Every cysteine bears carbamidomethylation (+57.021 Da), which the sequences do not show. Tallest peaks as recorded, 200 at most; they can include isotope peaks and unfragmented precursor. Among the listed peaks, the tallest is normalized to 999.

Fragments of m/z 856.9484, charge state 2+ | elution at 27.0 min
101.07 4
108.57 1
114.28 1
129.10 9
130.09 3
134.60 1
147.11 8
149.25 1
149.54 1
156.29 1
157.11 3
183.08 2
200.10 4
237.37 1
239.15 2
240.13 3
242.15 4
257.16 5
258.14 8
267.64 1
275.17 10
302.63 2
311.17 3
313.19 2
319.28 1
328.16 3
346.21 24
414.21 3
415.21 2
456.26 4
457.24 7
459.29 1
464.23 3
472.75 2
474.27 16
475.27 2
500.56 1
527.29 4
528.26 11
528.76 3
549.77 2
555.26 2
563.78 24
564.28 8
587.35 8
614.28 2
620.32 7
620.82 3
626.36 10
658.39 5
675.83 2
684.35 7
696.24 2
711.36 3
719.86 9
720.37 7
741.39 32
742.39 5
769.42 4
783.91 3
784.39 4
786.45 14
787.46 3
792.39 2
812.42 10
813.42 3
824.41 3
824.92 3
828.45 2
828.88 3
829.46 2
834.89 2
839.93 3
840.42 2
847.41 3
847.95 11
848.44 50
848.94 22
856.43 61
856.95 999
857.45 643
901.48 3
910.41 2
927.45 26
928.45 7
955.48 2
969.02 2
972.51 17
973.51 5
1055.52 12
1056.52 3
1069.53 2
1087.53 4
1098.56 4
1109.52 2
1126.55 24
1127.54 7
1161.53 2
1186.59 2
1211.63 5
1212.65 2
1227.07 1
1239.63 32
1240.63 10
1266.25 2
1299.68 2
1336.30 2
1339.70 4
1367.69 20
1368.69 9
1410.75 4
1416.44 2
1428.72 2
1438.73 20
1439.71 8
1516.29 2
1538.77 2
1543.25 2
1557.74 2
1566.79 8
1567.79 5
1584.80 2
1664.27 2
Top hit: RQELVDADQALQAQK
Assignment confidence: 0.99
Other possibilities: n/a
Modified residues: none
Calculated monoisotopic mass: 1711.8853 Da
Matched intensity: 94%
Bond coverage: 13 of 14
Neutral mass: 1711.882 Da
Fragment matches: imm(Q) (101.07); y1-H2O (129.10); y1-NH3 (130.09); y1 (147.11); int QA (200.10); int LQ (242.15); y2-H2O (257.16); y2-NH3 (258.14); y2 (275.17); int QAL (313.19); y3 (346.21); b3 (414.21); b3 isotope (415.21); y4-H2O (456.26); y4-NH3 (457.24); b8 2+ (464.23); y4 (474.27); y4 isotope (475.27); b4 (527.29); b9 2+ (528.26); b9 2+ isotope (528.76); b10-NH3 2+ (555.26); b10 2+ (563.78); b10 2+ isotope (564.28); y5 (587.35); b11 2+ (620.32); b11 2+ isotope (620.82); b5 (626.36); y6 (658.39); b12-NH3 2+ (675.83); b12 2+ (684.35); b13-NH3 2+ (711.36); b13 2+ (719.86); b13 2+ isotope (720.37); b6 (741.39); b6 isotope (742.39); y7-NH3 (769.42); b14 2+ (783.91); y7 (786.45); y7 isotope (787.46); b7 (812.42); b7 isotope (813.42); parent-H2O 2+ (847.95); parent-NH3 2+ (848.44); parent-NH3 2+ isotope (848.94); parent 2+ (856.95); parent 2+ isotope (857.45); y8 (901.48); b8-NH3 (910.41); b8 (927.45); b8 isotope (928.45); y9-NH3 (955.48); y9 (972.51); y9 isotope (973.51); b9 (1055.52); b9 isotope (1056.52); y10-H2O (1069.53); y10 (1087.53); a10 (1098.56); b10-NH3 (1109.52); b10 (1126.55); b10 isotope (1127.54); y11 (1186.59); a11 (1211.63); a11 isotope (1212.65); b11 (1239.63); b11 isotope (1240.63); y12 (1299.68); a12 (1339.70); b12 (1367.69); b12 isotope (1368.69); y13-H2O (1410.75); y13 (1428.72); b13 (1438.73); y14-H2O (1538.77); b14 (1566.79); b14 isotope (1567.79)

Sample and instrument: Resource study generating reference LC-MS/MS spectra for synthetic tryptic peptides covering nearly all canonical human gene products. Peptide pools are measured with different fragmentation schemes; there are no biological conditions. Tandem mass spectra were obtained by HCD. Material: synthetic peptides.